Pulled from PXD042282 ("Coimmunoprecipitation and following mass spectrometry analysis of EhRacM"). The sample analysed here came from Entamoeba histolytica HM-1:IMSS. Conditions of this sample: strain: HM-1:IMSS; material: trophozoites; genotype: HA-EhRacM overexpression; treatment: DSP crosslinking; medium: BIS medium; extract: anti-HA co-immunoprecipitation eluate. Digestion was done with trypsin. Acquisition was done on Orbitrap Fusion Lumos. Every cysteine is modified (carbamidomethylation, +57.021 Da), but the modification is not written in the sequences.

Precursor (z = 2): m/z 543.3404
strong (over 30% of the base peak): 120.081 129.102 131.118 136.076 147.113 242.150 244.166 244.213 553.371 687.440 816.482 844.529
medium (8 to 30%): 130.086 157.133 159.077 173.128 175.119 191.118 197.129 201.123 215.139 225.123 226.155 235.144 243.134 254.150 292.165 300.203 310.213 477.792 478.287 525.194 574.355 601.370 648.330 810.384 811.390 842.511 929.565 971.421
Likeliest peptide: LQYKPVLPK
Assignment confidence: high, 99%
Mods: none
Backbone bonds with an ion: 4 of 8
Source protein: Pyrophosphate--fructose 6-phosphate 1-phosphotransferase (EHI_000730, C4LZC2)
Position in protein: 11-19
Protein's organism: Entamoeba histolytica
Stretches of unproven order: L1-Q2, Y3-K4, P5-L7
Fragment annotation:
| m/z | ion |
|---|---|
| 129.102 | y1-18 |
| 130.086 | y1-17 |
| 136.076 | immonium Y |
| 147.113 | y1 |
| 225.123 | b2-17 |
| 226.155 | y2-18 |
| 242.150 | b2 |
| 244.166 | y2 |
| 310.213 | internal PVL |
| 478.287 | y8-17(2+) |
| 553.371 | y5 |
| 842.511 | b7 |
| 844.529 | y7 |